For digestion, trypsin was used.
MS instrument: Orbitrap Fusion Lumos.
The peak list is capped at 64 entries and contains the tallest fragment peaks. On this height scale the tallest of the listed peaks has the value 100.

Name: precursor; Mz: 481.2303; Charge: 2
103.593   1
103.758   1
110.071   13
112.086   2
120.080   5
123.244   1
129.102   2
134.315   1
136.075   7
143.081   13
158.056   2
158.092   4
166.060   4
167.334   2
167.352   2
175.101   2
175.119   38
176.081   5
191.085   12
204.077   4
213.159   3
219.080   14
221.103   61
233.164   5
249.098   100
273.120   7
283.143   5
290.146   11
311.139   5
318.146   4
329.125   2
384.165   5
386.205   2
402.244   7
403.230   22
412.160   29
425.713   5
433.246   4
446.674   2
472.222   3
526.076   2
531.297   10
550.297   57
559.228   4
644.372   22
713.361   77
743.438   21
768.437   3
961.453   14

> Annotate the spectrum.
175.12 [y1+ +R]; 290.15 [y2+ +D]; 403.23 [y3+ +I]; 550.30 [y4+ +F]; 713.36 [y5+ +Y]; 425.71 [y6++ +H]; 249.10 [b2+ +[Gln->pyro-Glu]-QH]; 412.16 [b3+ +Y]; 559.23 [b4+ +F]; 158.09 [y1-NH3+]; 273.12 [y2-NH3+]; 386.21 [y3-NH3+]; 221.10 [a2+]; 384.17 [a3+]; 472.22 [prec-H2O++]; 961.45 [prec+]; 283.14 [int. YF-CO]; 311.14 [int. YF]; 110.07 [H immonium]; 112.09 [R-NH3 immonium]; 120.08 [F immonium]; 136.08 [Y immonium]

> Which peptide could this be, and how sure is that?
1. [Gln->pyro-Glu]-QHYFIDR	99%

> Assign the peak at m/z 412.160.
The ion observed at m/z 412.160 is b3+. It represents the first 3 residues (QHY), charge 1+.

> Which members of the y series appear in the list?
y1, y2, y3, y4, y5 and y6.

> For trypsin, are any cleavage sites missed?
None were missed.